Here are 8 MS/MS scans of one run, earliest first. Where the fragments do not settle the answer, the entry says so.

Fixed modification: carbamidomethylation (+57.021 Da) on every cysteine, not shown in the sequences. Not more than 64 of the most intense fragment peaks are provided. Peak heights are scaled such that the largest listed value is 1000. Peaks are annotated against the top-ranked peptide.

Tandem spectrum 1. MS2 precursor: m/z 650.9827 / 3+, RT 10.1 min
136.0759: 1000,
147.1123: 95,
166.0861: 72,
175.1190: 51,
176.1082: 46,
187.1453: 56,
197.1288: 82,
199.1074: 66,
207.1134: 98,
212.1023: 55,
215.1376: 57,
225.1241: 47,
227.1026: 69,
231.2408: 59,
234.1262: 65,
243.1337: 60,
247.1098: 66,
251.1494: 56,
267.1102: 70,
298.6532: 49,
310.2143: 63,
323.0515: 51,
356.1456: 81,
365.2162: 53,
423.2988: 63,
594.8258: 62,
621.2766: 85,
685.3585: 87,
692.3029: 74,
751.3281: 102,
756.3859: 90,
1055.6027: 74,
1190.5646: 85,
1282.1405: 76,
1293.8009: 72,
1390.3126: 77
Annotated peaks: none made
Ranking: unknown

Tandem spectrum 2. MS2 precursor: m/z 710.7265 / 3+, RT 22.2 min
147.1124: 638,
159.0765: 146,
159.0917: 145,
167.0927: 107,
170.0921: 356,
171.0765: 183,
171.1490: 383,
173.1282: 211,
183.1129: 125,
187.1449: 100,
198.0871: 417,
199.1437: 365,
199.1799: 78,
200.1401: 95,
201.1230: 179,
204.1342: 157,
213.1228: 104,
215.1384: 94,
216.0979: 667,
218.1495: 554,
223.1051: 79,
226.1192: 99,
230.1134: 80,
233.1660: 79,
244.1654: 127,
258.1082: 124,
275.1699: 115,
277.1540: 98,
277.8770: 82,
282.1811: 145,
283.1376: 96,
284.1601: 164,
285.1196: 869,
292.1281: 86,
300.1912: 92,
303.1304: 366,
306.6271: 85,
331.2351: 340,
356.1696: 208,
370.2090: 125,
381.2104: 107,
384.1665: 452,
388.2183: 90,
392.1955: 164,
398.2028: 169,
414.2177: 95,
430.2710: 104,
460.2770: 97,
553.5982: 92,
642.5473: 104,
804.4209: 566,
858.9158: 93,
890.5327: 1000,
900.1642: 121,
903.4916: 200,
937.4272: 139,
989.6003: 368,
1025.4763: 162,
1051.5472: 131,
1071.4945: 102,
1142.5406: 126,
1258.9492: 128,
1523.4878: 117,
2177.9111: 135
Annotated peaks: y8+ = 890.5327, y1+ = 147.1124, y2+ = 218.1495, a2+ = 171.1490, y9+ = 989.6003, b2+ = 199.1437, y2-NH3+ = 201.1230, int(VPS) = 284.1601, b11-NH3+ = 1025.4763, b3-H2O+ = 282.1811, y3+ = 381.2104, y2-H2O+ = 200.1401, b3+ = 300.1912
Ranking: {"VVTAPTNGACAVVPSVLLYAK": 0.90}

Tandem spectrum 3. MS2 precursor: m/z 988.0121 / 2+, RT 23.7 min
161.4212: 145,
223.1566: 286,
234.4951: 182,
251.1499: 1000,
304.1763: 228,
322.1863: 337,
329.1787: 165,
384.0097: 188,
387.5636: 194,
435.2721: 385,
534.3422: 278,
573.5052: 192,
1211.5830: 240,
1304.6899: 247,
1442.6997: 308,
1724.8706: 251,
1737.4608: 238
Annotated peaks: y2+ = 322.1863, y4+ = 534.3422, b11+ = 1211.5830, y2-H2O+ = 304.1763
Ranking: {"GYGMGKTQIFQTEIVFR": 0.60, "another sequence or form": 0.40}

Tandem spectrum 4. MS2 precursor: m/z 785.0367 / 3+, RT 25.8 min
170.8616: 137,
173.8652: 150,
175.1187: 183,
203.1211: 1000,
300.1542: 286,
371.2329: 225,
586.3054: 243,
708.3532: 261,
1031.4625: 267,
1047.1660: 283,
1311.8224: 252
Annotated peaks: none made
Ranking: unassigned

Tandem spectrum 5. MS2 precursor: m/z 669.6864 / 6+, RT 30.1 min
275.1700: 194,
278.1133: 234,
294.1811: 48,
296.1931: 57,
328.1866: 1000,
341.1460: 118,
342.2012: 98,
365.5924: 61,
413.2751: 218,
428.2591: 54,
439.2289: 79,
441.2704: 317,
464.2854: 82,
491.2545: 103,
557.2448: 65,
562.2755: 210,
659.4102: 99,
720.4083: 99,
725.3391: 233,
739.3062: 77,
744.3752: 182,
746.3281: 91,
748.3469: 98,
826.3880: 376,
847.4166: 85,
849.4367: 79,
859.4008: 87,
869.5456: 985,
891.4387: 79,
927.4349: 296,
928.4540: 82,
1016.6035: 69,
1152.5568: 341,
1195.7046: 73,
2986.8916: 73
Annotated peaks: none made
Ranking: unassigned

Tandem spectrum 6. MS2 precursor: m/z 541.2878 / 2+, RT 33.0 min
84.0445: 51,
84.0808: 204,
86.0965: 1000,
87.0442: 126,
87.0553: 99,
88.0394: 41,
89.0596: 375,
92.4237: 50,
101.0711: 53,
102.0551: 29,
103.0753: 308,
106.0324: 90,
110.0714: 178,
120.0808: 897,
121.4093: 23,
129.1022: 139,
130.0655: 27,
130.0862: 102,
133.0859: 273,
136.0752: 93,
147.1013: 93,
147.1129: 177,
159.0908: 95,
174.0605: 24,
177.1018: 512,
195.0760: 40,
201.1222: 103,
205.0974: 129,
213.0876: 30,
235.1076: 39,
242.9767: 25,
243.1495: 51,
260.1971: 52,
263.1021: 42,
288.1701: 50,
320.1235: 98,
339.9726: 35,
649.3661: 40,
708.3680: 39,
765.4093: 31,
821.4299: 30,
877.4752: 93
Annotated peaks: L/I immonium = 86.0965, F immonium = 120.0808, a2+ = 177.1018, K-NH3 immonium = 84.0808, y1+ = 147.1129, y1-H2O+ = 129.1022, b2+ = 205.0974, y1-NH3+ = 130.0862, N immonium = 87.0553, b3+ = 320.1235, y7+ = 877.4752, Q immonium = 101.0711, y2+ = 260.1971, Q-NH3 immonium = 84.0445, int(FD) = 263.1021, D immonium = 88.0394, y5+ = 649.3661, int(FD-CO) = 235.1076
Ranking: {"GFDLQNFIK": 0.75, "another sequence or form": 0.25}

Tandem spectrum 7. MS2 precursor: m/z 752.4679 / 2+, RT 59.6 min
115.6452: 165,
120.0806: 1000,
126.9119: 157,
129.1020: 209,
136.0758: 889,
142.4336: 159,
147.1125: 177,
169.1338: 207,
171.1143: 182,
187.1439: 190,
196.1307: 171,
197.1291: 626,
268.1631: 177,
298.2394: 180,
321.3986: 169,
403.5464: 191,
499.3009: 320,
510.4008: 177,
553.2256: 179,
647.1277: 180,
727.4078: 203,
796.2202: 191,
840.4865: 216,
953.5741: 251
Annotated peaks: y4+ = 499.3009, y8+ = 953.5741, y7+ = 840.4865, y6+ = 727.4078, b2+ = 171.1143
Ranking: {"GIAPVILIVEPNLR": 0.90}

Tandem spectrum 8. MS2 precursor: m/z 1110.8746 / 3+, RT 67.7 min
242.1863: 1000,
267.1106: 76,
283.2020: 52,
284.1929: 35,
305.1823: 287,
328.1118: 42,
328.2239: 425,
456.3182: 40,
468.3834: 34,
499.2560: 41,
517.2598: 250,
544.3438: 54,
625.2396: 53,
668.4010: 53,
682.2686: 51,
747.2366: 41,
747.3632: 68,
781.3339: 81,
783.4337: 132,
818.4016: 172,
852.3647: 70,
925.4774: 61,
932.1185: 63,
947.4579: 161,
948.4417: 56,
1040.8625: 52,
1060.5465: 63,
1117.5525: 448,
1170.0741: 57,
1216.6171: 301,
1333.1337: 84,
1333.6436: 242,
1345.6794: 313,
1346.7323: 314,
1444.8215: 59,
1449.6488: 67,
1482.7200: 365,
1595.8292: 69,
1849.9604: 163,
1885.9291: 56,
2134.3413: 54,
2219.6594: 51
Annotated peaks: none made
Ranking: no confident match

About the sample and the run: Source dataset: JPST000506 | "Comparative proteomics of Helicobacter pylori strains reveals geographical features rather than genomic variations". Conditions of this sample: organism: Helicobacter pylori. The enzyme used for digestion was trypsin.